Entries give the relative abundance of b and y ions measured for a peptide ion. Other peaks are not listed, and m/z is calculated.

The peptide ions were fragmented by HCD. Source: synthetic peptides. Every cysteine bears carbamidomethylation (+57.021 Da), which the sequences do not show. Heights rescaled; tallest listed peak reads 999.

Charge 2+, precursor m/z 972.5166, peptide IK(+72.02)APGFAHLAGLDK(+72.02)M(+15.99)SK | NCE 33
147.11 356 y1
314.21 999 b2
385.24 529 b3
581.30 243 y4
937.47 315 y8
1050.55 257 y9
1187.61 241 y10

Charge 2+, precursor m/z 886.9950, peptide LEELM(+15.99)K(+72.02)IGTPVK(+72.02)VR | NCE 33
175.12 174 y1
243.13 170 b2
274.19 74 y2
372.18 157 b3
471.29 21 y8²⁺
474.30 57 y3
485.26 39 b4
632.30 36 b5
644.87 9 y10²⁺
670.42 332 y5
771.47 82 y6
828.49 999 y7
832.41 64 b6
941.58 433 y8
945.50 10 b7
1103.57 9 b9
1141.69 305 y9
1288.73 88 y10
1401.81 19 y11
1530.86 10 y12

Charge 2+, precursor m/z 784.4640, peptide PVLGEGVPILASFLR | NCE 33
175.12 59 y1
197.13 464 b2
288.20 16 y2
310.21 129 b3
367.23 42 b4
458.78 17 y8²⁺
496.28 58 b5
522.30 25 y4
553.30 99 b6
593.34 51 y5
652.37 47 b7
706.42 48 y6
819.51 21 y7
916.56 999 y8
1015.63 49 y9
1072.65 272 y10
1201.69 92 y11
1258.72 366 y12
1371.80 372 y13
1470.87 34 y14